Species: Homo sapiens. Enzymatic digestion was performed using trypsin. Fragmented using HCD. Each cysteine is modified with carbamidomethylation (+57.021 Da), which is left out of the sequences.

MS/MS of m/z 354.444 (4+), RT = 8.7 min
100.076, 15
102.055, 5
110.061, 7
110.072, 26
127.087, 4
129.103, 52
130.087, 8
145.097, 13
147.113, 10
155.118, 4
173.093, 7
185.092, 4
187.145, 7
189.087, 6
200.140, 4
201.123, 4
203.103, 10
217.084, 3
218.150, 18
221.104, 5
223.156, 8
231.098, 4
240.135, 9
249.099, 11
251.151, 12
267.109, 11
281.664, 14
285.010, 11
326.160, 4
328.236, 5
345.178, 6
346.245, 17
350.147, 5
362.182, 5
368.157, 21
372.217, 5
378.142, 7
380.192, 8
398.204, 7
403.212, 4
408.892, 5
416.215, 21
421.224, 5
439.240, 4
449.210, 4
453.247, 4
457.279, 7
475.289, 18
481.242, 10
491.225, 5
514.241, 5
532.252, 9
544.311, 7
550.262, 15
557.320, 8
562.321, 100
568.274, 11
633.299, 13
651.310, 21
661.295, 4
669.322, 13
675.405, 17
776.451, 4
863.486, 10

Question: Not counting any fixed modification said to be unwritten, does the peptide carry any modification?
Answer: None.

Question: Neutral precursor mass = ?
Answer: From (m/z − 1.00728) × 4 we get 1413.747 Da.

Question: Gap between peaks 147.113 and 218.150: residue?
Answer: Delta = 71.037; match: alanine (A) (residue mass 71.037).

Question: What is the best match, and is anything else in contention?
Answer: ATEHLSTLSEKAK
Match confidence: high

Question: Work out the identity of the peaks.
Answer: 147.11: y1, 218.15: y2, 346.25: y3, 475.29: y4, 562.32: y5, 281.66: y5++, 675.41: y6, 776.45: y7, 863.49: y8, 557.32: y10++, 173.09: b2, 129.10: y1-H2O, 130.09: y1-NH3, 200.14: y2-H2O, 201.12: y2-NH3, 328.24: y3-H2O, 457.28: y4-H2O, 544.31: y5-H2O, 145.10: a2, 189.09: ST internal, 203.10: TE-CO internal, 217.08: SE internal, 223.16: HL-CO internal, 231.10: TE internal, 249.10: EH-H2O internal, 251.15: HL internal, 267.11: EH internal, 345.18: SEK internal, 350.15: TEH-H2O internal, 362.18: EHL-H2O internal, 368.16: TEH internal, 380.19: EHL internal, 416.22: SEKA internal, 481.24: TEHL internal, 102.06: immonium E, 110.07: immonium H

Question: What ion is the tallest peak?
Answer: Ion: y5. m/z: 562.321. Corresponds to the last 5 residues (SEKAK), charge 1+.